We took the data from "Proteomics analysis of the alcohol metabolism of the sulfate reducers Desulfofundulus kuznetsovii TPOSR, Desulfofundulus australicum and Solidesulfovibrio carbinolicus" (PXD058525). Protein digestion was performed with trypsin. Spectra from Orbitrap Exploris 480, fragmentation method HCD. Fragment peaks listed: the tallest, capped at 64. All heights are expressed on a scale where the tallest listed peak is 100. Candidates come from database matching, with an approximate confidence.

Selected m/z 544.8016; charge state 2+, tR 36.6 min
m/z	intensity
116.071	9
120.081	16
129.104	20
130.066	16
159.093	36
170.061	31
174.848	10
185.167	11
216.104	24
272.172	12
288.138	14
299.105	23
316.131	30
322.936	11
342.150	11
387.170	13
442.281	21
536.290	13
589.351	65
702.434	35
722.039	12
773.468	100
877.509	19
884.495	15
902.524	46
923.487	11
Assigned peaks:
mz,ion
272.172,y(2)
442.281,y(4)
589.351,y(5)
702.434,y(6)
773.468,y(7)
902.524,y(8)
316.131,b(2)
387.170,b(3)
884.495,y(8)-18
288.138,a(2)
536.290,parent-17(2+)
120.081,immonium F
159.093,immonium W
Best match: WEALFGLPR
Conf.: almost certain, 99%
Alternatives: none
Modified residues: none; Chemical formula: C53H77N13O12; Precursor error: +6.6 ppm; Share of listed intensity explained: 67%; Protein: Carbamoyltransferase (C3Y92_00980, A0A4P6HG22); Order not fixed by the main ion series: G6-L7, P8-R9